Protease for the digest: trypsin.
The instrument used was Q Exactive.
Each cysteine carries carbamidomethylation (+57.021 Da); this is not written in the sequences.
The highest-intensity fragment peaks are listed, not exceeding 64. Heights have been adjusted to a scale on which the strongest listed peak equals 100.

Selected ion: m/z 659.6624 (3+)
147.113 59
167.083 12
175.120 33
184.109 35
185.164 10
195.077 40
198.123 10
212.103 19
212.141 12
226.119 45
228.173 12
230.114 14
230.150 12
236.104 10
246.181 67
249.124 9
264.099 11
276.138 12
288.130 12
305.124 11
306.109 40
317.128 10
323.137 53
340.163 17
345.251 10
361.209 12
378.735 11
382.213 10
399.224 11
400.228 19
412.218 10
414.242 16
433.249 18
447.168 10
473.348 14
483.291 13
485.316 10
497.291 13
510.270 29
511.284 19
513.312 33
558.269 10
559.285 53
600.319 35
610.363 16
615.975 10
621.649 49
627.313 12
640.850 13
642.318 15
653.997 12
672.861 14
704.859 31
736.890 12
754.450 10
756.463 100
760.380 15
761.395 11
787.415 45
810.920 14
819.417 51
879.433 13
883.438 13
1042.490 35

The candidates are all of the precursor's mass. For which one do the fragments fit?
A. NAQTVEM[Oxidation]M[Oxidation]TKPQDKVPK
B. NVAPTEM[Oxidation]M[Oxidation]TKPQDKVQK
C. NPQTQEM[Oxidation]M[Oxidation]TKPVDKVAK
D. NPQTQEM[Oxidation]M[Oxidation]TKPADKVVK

The answer is D, NPQTQEM[Oxidation]M[Oxidation]TKPADKVVK. Ion matches (b and y): 1 for A, 2 for B, 8 for C and 11 for D.

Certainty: 0.99
Ions assigned:
y1 147.11
a2 184.11
b2-NH3 195.08
b2 212.10
y2-H2O 228.17
y2 246.18
b3-NH3 323.14
b3 340.16
y3 345.25
y7++ 378.74
int KPAD 412.22
y4 473.35
y16+++ 621.65
precursor-NH3+++ 654.00
y12-CH4SO++ 672.86
y12++ 704.86
y7 756.46
y13-NH3++ 760.38
y14-CH4SO++ 787.42
y14++ 819.42
y15++ 883.44